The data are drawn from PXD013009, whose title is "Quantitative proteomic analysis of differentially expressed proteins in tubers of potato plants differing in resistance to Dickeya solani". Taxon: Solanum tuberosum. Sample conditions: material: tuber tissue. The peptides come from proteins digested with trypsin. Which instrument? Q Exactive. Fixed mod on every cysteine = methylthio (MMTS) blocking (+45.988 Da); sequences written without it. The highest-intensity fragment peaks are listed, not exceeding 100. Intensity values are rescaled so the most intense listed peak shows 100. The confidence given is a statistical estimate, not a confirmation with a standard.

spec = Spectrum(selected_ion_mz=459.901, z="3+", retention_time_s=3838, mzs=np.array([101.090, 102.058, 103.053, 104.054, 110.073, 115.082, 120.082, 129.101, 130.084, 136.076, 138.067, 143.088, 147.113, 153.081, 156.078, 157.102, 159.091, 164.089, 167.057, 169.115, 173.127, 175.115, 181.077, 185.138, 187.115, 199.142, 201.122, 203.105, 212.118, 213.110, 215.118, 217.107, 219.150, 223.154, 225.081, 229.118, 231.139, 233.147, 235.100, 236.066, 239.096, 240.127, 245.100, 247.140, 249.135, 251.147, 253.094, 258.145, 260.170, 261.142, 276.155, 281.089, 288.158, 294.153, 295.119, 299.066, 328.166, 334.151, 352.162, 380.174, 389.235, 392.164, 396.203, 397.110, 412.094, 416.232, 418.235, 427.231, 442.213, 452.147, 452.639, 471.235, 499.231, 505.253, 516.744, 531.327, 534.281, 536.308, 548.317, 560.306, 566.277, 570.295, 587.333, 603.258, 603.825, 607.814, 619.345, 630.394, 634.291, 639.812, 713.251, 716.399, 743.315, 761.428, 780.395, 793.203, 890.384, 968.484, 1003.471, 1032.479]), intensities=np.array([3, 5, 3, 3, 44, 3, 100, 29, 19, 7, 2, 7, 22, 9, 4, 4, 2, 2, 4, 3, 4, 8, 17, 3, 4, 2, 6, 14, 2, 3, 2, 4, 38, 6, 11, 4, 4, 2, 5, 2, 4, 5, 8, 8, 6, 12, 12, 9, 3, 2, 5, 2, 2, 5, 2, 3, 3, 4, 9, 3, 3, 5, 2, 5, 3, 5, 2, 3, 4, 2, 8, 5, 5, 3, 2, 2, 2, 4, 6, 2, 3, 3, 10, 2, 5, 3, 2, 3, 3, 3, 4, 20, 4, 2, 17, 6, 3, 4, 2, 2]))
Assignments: y1+ +K 147.113 | y2+ +E 276.155 | y3+ +L 389.235 | y4+ +F 536.308 | y6+ +PM[+15.9949] 780.395 | y8+ +DH 1032.479 | y8++ 516.744 | y9++ +V 566.277 | y10++ +F 639.812 | b2+ +VF 247.140 | y1-H2O+ 129.101 | y2-H2O+ 258.145 | y5-CH4SO+ 619.345 | y6-CH4SO+ 716.399 | y8-CH4SO+ 968.484 | y9-CH4SO++ 534.281 | y10-CH4SO++ 607.814 | a2+ 219.150 | internal-VDH 352.162 | internal-PM[+15.9949]F 392.164 | internal-FVDH 499.231 | internal-PM[+15.9949]FLE 634.291 | imm M 104.054 | imm H 110.073 | imm F 120.082
What it could be:
1. VFVDHPM[+15.9949]FLEK 0.99
Modifications: oxidation on M7
Formula: C65H96N14O17S
Bonds covered: 8 of 10
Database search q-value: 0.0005
Measured neutral mass: 1376.681 Da